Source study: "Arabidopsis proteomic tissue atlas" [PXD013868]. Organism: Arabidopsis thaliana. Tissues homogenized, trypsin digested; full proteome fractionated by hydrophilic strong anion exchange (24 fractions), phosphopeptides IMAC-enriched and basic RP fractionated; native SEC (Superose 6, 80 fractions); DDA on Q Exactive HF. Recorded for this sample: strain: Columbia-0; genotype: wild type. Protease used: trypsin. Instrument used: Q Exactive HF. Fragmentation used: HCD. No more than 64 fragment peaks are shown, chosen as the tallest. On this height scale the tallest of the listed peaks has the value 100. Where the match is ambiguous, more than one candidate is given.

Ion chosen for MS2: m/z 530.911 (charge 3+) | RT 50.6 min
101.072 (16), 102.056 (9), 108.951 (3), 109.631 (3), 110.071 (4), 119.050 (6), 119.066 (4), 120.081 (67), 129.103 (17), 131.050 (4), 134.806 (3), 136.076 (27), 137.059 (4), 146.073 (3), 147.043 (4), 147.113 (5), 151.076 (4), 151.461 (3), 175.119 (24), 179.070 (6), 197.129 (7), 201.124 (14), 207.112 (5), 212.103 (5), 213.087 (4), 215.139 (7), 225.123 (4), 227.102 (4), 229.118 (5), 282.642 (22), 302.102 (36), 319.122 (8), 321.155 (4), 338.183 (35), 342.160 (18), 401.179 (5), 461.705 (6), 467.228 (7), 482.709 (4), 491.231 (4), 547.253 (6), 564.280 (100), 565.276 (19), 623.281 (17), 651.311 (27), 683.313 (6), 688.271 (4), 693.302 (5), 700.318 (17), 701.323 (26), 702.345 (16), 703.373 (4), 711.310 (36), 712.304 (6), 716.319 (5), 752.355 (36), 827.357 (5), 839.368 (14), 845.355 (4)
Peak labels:
175.12 → y1
338.18 → y2
467.23 → y3
564.28 → y4
282.64 → y4++
651.31 → y5
752.36 → y6
401.18 → b3
711.31 → b5
839.37 → b6
321.16 → y2-NH3
547.25 → y4-NH3
693.30 → b5-H2O
461.71 → b7-H2O++
102.06 → a1
683.31 → a5
227.10 → internal PE
101.07 → Imm-Q
120.08 → Imm-F
136.08 → Imm-Y
Assignment: ERDYFQTSPEYR
Reliability: very high, 99%
Modifications: none
Matched intensity: 59%
Cleavages seen: 8 of 11
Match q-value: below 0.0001
Stretches of unproven order: E1-D3, Y4-F5